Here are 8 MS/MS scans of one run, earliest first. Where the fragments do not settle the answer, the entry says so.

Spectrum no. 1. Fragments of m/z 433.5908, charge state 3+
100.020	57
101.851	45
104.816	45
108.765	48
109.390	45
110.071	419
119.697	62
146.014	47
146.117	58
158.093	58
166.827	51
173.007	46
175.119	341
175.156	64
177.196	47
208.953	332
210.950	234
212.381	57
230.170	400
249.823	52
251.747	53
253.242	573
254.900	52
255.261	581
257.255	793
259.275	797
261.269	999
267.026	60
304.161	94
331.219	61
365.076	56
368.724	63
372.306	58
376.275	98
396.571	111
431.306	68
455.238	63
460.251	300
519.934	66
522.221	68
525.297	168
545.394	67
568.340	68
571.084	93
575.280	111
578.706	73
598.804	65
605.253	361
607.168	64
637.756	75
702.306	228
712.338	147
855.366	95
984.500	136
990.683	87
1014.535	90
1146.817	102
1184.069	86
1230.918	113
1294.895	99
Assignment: (tmt)-K(tmt)HDGVER
Certainty: 90%
Runners-up: -
Matched peaks:
ion	m/z
immonium H	110.071
cleaved tag	230.170
y1+	175.119
y4+	460.251
y6+	712.338
y5+	575.280
y2+	304.161
y1-NH3+	158.093

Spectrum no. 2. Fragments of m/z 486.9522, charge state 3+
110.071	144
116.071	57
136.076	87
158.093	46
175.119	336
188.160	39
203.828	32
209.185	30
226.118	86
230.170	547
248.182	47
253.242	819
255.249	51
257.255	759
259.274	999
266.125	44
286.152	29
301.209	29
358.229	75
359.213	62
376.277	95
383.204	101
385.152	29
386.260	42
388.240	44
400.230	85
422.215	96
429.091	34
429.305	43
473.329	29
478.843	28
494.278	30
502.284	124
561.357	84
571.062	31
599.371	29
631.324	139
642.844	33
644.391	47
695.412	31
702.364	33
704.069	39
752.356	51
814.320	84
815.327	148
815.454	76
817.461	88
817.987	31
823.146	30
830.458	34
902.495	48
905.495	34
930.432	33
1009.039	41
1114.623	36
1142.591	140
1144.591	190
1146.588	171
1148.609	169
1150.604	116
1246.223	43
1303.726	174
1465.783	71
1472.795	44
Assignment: (tmt)-SANEAK(tmt)PQR
Certainty: 90%
Runners-up: -
Matched peaks:
ion	m/z
cleaved tag	230.170
y1+	175.119
b4+	631.324
b3+	502.284
y3-NH3+	383.204
y3+	400.230
y1-NH3+	158.093
b2+	388.240
b5+	702.364
y2-NH3+	286.152

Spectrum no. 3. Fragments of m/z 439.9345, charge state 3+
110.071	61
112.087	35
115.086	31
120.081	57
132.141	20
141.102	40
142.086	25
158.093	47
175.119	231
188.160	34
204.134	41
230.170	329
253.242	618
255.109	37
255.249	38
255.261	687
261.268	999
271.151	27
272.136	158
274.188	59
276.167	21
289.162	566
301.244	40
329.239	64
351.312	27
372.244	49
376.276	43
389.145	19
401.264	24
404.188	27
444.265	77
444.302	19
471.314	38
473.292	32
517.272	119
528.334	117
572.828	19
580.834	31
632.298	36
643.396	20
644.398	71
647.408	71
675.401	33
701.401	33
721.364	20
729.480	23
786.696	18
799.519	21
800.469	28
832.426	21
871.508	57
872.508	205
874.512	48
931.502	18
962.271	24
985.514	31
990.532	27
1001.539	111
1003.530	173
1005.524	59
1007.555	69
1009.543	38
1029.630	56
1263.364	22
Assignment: (tmt)-VK(tmt)DLDNR
Certainty: 95%
Runners-up: -
Matched peaks:
ion	m/z
y2+	289.162
cleaved tag	230.170
y1+	175.119
y2-NH3+	272.136
y4+	517.272
b1+	329.239
b5+	1029.630
y1-NH3+	158.093
a1+	301.244
y5+	632.298
immonium R-NH3	112.087
int. K(tmt)DLD	701.401
y2-H2O+	271.151
y3+	404.188
b3++	401.264

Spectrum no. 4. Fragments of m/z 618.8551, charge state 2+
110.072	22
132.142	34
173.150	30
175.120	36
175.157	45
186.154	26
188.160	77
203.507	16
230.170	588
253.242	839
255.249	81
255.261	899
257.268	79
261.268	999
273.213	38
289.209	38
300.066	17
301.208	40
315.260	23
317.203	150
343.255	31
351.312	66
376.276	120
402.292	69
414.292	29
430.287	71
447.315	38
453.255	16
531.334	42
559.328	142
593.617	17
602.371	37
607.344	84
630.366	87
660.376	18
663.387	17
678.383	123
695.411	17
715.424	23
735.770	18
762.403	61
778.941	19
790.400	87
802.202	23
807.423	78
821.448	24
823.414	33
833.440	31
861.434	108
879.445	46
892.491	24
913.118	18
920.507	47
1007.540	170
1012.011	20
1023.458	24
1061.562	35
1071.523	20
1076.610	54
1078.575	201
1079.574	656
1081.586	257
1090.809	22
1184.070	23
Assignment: (tmt)-SLEAC(cam)AK(tmt)
Certainty: 90%
Runners-up: -
Matched peaks:
ion	m/z
cleaved tag	230.170
b1+	317.203
b3+	559.328
y4+	678.383
y1+	376.276
b6+	861.434
b5+	790.400
b4+	630.366
y3+	607.344
y5+	807.423
b2+	430.287
a2+	402.292
a5+	762.403
y6+	920.507
a3+	531.334
y2+	447.315
a1+	289.209
a4+	602.371
a6+	833.440

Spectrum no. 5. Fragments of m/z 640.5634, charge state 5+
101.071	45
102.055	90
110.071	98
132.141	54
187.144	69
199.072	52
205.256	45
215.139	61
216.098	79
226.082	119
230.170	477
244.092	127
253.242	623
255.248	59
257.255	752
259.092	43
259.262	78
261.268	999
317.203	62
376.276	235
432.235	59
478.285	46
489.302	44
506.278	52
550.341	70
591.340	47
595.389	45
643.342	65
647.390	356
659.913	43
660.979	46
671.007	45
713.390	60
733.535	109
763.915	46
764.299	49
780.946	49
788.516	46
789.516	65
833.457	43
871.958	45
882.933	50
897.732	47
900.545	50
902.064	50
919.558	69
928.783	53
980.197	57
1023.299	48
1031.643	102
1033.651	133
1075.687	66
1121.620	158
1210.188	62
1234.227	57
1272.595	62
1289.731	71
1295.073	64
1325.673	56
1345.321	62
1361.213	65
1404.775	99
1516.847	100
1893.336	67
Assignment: (tmt)-SK(tmt)HNQQNETLNEELENVK(tmt)K(tmt)
Certainty: 85%
Runners-up: -
Matched peaks:
ion	m/z
cleaved tag	230.170
y1+	376.276
y2+	733.535
immonium H	110.071
immonium E	102.055
y5+	1075.687
b1+	317.203
y9++	780.946
b6++	591.340
b13+++	671.007
immonium Q	101.071
Further peaks fit a co-eluting peptide: (tmt)-EFHLNDTGEPSSK(tmt) (3+), giving b2+ 506.278, y3+ 550.341, b3+ 643.342, y4+ 647.390, y6+ 833.457

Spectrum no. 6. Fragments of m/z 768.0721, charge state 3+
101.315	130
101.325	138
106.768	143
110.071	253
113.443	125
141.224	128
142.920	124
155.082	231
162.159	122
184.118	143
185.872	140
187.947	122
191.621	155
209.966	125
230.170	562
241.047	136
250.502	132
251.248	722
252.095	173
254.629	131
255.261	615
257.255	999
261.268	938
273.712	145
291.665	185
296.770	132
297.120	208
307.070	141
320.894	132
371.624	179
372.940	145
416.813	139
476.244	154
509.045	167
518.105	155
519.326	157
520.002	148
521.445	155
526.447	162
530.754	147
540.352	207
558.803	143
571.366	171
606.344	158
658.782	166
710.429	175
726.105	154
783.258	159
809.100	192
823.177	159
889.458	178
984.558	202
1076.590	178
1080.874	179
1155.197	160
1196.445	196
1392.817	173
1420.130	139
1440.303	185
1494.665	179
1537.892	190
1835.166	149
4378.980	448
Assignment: no confident match

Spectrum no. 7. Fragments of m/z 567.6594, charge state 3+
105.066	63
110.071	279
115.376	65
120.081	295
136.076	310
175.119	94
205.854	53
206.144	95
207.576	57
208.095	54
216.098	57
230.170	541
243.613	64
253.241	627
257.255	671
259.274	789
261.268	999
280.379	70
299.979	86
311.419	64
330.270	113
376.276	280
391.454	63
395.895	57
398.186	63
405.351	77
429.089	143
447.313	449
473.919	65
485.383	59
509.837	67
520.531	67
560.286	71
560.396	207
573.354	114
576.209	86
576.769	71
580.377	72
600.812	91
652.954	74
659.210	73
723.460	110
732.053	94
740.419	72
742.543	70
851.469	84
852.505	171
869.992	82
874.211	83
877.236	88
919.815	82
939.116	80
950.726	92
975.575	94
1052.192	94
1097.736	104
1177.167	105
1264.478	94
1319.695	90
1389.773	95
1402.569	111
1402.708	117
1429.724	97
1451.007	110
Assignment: no confident match

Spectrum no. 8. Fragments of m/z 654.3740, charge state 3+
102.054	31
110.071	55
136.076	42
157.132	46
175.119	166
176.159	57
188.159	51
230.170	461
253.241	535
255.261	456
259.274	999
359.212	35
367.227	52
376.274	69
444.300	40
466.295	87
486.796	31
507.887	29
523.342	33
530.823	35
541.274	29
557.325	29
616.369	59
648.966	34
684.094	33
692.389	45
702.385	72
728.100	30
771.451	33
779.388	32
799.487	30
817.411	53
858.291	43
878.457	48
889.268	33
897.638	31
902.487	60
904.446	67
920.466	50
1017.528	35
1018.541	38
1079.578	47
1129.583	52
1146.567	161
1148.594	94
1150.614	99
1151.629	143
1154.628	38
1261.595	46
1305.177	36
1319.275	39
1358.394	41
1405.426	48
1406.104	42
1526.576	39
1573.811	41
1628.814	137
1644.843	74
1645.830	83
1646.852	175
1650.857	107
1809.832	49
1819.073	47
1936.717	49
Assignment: (tmt)-LK(tmt)DEISSQENALR
Certainty: 90%
Runners-up: -
Matched peaks:
ion	m/z
cleaved tag	230.170
y1+	175.119
y10+	1146.567
y8+	904.446
b7++	616.369
y7+	817.411
y11+	1261.595
y9+	1017.528
immonium E	102.054

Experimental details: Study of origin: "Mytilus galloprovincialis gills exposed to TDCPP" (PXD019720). Species sampled: Mytilus galloprovincialis. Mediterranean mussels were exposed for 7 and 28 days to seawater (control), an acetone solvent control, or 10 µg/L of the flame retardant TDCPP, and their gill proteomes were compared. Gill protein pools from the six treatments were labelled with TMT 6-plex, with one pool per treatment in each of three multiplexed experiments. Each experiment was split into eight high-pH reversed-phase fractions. Recorded for this sample: run type: fraction series; material: gills; mixed conditions: control, solvent control (acetone) and TDCPP 10 µg/L at 7 and 28 days; extract: high pH reversed-phase peptide fraction; fraction: fraction 4. Enzyme used for proteolysis: trypsin. Spectra were acquired on LTQ Orbitrap Elite.